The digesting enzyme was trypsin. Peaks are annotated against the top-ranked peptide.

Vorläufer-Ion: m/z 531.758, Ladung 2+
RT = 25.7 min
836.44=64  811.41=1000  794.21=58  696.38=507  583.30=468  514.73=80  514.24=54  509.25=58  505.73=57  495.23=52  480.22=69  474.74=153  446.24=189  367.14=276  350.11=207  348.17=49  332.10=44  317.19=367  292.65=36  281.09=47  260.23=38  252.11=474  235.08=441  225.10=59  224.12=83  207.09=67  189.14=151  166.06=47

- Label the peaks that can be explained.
  y1+ +R(me) = 189.14; y2+ +Q = 317.19; y3+ +E = 446.24; y4+ +H = 583.30; y5+ +L = 696.38; y6+ +D = 811.41; y7++ +H = 474.74; b2+ +NH = 252.11; b3+ +D = 367.14; b4+ +L = 480.22; b2-NH3+ = 235.08; b3-NH3+ = 350.11; a2+ = 224.12; internal DLHE = 495.23

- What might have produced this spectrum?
  NHDLHEQR(me), probability 85%

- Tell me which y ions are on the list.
  y1, y2, y3, y4, y5, y6 and y7.